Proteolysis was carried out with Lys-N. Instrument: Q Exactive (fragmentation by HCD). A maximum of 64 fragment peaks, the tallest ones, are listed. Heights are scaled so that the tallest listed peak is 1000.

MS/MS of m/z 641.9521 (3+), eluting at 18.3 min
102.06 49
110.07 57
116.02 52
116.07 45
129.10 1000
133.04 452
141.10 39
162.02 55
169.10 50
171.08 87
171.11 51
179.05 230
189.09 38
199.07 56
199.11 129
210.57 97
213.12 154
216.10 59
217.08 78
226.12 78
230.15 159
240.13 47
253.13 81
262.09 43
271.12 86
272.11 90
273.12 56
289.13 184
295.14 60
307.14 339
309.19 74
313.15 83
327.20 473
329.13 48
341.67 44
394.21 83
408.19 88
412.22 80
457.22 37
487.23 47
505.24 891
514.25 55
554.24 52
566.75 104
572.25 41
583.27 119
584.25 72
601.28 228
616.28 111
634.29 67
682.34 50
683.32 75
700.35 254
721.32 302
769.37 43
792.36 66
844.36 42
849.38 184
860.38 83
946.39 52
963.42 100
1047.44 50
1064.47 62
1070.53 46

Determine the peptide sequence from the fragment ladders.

The precursor at m/z 641.9521, charge 3+, has a neutral mass of 1922.834 Da.

y ladder (C-terminus first), start = water + proton (19.018):
y1 179.05: +160.03 = C(+57.02)
y2 307.14: +128.09 = K
y3 408.19: +101.05 = T
y4 505.24: +97.05 = P
y5 634.29: +129.05 = E
y6 721.32: +87.03 = S
y7 792.36: +71.04 = A
y8 849.38: +57.02 = G
y9 963.42: +114.04 = N
y10 1064.47: +101.05 = T
From: last y ion; to: whole peptide (MH+); difference: 859.37 = a gap that this step does not resolve

b ions read from the N-terminal end; the starting point is a proton (1.007):
b2 289.13: +288.12 = a gap that could be C(+57.02) + K
b4 457.22: +168.09 = a gap that could be A + P
b5 514.25: +57.03 = G
b6 601.28: +87.03 = S
b7 700.35: +99.07 = V
b8 860.38: +160.03 = C(+57.02)

The steps fix <gap 288.12><gap 168.09>GSVC[Carbamidomethyl]TNGASEPTKC[Carbamidomethyl], where a mass stands for residues that they leave open.

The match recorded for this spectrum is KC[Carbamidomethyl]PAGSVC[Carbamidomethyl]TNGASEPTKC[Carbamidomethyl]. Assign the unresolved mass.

Gap 288.12 -> KC[Carbamidomethyl] (288.126)
Gap 168.09 -> PA (168.090)
The whole peptide comes to 1922.828 Da, against 1922.834 measured.

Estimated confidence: very high
Ion assignments: 102.06 -> imm. E; 133.04 -> imm. C(cam); 141.10 -> internal-PA-CO; 169.10 -> internal-PA; 171.11 -> internal-PT-CO; 179.05 -> y1; 189.09 -> internal-SE-CO; 199.07 -> internal-SE-H2O; 199.11 -> internal-PT; 216.10 -> internal-TN; 217.08 -> internal-SE; 226.12 -> internal-PAG; 230.15 -> internal-TK; 253.13 -> y4(2+); 262.09 -> internal-C[Carbamidomethyl]T; 271.12 -> b2-H2O; 272.11 -> b2-NH3; 273.12 -> internal-TNG; 289.13 -> b2; 307.14 -> y2; 309.19 -> internal-PTK-H2O; 313.15 -> internal-PAGS; 327.20 -> internal-PTK; 329.13 -> internal-C[Carbamidomethyl]PA; 341.67 -> b7-H2O(2+); 408.19 -> y3; 412.22 -> internal-PAGSV; 457.22 -> b4; 487.23 -> y4-H2O; 505.24 -> y4; 514.25 -> b5; 566.75 -> b11(2+); 572.25 -> internal-PAGSVC[Carbamidomethyl]; 583.27 -> b6-H2O; 584.25 -> b6-NH3; 601.28 -> b6; 616.28 -> y5-H2O; 634.29 -> y5; 682.34 -> b7-H2O; 683.32 -> b7-NH3; 700.35 -> b7; 721.32 -> y6; 792.36 -> y7; 849.38 -> y8; 860.38 -> b8; 946.39 -> y9-NH3; 963.42 -> y9; 1047.44 -> y10-NH3; 1064.47 -> y10